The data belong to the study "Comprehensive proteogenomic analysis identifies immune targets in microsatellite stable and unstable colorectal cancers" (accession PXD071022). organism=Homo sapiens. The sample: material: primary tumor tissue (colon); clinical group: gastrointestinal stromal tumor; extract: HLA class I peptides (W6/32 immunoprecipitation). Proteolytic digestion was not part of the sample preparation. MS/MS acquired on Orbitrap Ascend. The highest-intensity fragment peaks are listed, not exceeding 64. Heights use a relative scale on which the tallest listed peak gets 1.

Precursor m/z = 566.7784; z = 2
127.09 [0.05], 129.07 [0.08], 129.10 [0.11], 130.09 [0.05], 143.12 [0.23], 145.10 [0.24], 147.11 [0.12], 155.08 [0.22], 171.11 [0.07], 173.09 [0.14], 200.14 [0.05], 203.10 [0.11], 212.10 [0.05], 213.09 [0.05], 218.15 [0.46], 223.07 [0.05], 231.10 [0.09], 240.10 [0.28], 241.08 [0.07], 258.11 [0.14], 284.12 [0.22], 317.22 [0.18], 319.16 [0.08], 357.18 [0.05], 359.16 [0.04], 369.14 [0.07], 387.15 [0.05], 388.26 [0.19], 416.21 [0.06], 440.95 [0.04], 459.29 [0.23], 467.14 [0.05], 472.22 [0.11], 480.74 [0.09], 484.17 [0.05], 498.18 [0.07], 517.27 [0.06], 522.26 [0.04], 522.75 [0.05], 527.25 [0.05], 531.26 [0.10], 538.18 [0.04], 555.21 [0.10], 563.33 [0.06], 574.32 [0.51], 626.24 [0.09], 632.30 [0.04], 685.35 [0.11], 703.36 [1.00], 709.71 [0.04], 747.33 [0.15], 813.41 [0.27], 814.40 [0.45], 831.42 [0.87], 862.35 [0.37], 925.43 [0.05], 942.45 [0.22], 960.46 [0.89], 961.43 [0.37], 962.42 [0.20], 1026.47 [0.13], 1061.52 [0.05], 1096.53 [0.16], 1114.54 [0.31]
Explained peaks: 147.11 y1, 218.15 y2, 317.22 y3, 388.26 y4, 459.29 y5, 574.32 y6, 703.36 y7, 831.42 y8, 416.21 y8(2+), 960.46 y9, 480.74 y9(2+), 1061.52 y10, 531.26 y10(2+), 173.09 b2, 129.10 y1-H2O, 130.09 y1-NH3, 200.14 y2-H2O, 685.35 y7-H2O, 813.41 y8-H2O, 814.40 y8-NH3, 942.45 y9-H2O, 472.22 y9-NH3(2+), 522.75 y10-NH3(2+), 155.08 b2-H2O, 284.12 b3-H2O, 145.10 a2, 143.12 internal AV-CO, 171.11 internal AV, 203.10 internal TE-CO, 213.09 internal TE-H2O, 231.10 internal TE, 240.10 internal EQ-H2O, 258.11 internal EQ, 357.18 internal DAAV, 359.16 internal TEQ, 369.14 internal EQE-H2O, 387.15 internal EQE
Sequence: ATEQEDAAVAK
Reliability: 99%
Close rivals: none close
Precursor mass error: +1.3 ppm
Bonds covered: 10 of 10
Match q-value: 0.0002
Taxon: Homo sapiens
Neutral mass: 1131.542 Da
Order not fixed by the main ion series: none